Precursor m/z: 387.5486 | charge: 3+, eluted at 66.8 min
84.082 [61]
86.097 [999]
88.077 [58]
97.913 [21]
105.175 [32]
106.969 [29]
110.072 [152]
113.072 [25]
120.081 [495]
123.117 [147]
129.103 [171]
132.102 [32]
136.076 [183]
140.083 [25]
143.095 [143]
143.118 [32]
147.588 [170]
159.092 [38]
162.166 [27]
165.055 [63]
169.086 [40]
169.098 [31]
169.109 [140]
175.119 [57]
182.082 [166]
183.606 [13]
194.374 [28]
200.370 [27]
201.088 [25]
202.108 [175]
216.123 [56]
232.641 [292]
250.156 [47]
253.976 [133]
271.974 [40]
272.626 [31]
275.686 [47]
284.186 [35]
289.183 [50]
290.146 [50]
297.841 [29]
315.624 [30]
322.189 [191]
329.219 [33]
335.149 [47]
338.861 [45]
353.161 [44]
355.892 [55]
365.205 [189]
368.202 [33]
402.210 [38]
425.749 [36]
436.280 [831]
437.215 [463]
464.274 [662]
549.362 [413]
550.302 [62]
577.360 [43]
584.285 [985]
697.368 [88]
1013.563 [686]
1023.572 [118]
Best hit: HRAVIFDRF
Match probability: 99%
Runners-up: none
Modified residues: none
Molecular formula: C54H81N17O12
Matched intensity: 65%
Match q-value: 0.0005
Protein match: Prohibitin 1 (PHB1, P35232)
Taxon: Homo sapiens
Observed mass: 1159.624 Da
Marked peaks:
imm L/I	86.097
y4	584.285
a4	436.280
b4	464.274
imm F	120.081
y3	437.215
a5	549.362
b4^2	232.641
y2	322.189
b3	365.205
b2^2	147.588
imm H	110.072
y8	1023.572
y5	697.368
b5^2	289.183
b5	577.360

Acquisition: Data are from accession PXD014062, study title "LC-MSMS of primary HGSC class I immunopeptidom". Organism of origin: Homo sapiens. Sample details: material: ovarian tumor tissue; clinical group: high-grade serous ovarian carcinoma; extract: MHC class I immunoprecipitated peptides (W6/32). The analysis was done without digesting the sample with a protease. Spectra were acquired on Q Exactive HF.